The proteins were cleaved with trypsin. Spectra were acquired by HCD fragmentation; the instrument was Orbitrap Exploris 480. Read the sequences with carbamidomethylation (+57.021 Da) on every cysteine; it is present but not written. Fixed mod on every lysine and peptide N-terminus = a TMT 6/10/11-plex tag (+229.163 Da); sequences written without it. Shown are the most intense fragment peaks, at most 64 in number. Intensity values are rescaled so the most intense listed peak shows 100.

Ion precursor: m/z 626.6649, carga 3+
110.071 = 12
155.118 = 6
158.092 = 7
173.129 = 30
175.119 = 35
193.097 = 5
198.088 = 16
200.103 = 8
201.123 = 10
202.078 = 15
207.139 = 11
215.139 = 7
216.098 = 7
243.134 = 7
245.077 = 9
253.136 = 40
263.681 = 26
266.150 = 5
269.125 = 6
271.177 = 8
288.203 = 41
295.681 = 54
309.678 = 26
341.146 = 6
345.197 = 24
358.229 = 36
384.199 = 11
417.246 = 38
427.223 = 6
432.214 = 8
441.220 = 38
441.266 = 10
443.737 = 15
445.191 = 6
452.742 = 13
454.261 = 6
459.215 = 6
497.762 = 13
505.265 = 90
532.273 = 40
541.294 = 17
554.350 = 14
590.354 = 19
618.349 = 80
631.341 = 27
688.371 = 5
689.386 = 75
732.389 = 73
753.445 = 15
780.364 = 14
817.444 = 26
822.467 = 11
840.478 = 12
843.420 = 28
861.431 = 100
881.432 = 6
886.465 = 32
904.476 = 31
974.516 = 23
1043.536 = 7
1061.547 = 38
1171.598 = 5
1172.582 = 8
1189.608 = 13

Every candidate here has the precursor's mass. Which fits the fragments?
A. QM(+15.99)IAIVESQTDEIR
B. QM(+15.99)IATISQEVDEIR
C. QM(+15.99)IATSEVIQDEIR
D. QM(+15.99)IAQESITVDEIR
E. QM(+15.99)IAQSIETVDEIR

E, which is QM(+15.99)IAQSIETVDEIR. In terms of matched b and y ions, the counts are 9 for A, 10 for B, 9 for C, 13 for D and 16 for E.

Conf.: high
Assigned peaks:
| m/z | ion |
|---|---|
| 158.09 | y1-NH3 |
| 173.13 | int(SI-CO) |
| 175.12 | y1 |
| 198.09 | int(QS-H2O) |
| 200.10 | int(AQ) |
| 201.12 | int(SI) |
| 215.14 | int(IE-CO) |
| 216.10 | int(QS) |
| 243.13 | int(IE) |
| 245.08 | int(DE) |
| 271.18 | y2-NH3 |
| 288.20 | y2 |
| 358.23 | b1 |
| 417.25 | y3 |
| 441.27 | b2-CH4SO |
| 445.19 | int(ETVD) |
| 505.27 | b2 |
| 532.27 | y4 |
| 554.35 | b3-CH4SO |
| 590.35 | a3 |
| 618.35 | b3 |
| 631.34 | y5 |
| 689.39 | b4 |
| 732.39 | y6 |
| 753.45 | b5-CH4SO |
| 817.44 | b5 |
| 840.48 | b6-CH4SO |
| 843.42 | y7-H2O |
| 861.43 | y7 |
| 886.47 | b6-H2O |
| 904.48 | b6 |
| 974.52 | y8 |
| 1043.54 | y9-H2O |
| 1061.55 | y9 |
| 1171.60 | y10-H2O |
| 1172.58 | y10-NH3 |
| 1189.61 | y10 |